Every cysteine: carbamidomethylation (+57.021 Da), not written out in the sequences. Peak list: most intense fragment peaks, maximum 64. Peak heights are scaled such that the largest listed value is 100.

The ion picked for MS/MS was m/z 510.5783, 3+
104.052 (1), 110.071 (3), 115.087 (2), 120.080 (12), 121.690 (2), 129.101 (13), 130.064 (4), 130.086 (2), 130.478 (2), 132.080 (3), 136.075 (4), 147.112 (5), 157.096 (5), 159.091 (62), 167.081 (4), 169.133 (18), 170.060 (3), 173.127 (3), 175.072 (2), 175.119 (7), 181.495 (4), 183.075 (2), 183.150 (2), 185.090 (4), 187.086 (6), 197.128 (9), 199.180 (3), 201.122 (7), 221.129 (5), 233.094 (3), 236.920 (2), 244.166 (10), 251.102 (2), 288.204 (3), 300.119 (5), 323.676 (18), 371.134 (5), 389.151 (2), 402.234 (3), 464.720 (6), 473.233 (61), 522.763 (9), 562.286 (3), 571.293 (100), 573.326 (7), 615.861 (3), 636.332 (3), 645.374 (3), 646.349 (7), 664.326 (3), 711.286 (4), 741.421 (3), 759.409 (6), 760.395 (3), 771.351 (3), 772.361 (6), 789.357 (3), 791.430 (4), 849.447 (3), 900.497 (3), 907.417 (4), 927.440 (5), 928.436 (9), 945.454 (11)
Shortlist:
1. DSWPVPSDSRPMR (firm)
PTMs: none
Mass error: +2.5 ppm
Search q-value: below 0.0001
Protein's organism: Toxoplasma gondii
Annotated peaks:
y10(2+): 571.293
imm. W: 159.091
y8(2+): 473.233
int. PV-28: 169.133
y5(2+): 323.676
y8: 945.454
int. PV: 197.128
y8-17: 928.436
y9(2+): 522.763
y5: 646.349
y1: 175.119
y8-17(2+): 464.720
int. PSD: 300.119
y8-18: 927.440
b3-18: 371.134
int. PS-28: 157.096
int. PS-18: 167.081
int. PS: 185.090
y11(2+): 664.326
y10-18(2+): 562.286
a2: 175.072
b3: 389.151
imm. M: 104.052

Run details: This sample is of Toxoplasma gondii ME49 origin. Experimental condition: strain: ME49; extract: in-gel tryptic digest. Digestion was done with trypsin. Analysis was carried out on Orbitrap Eclipse.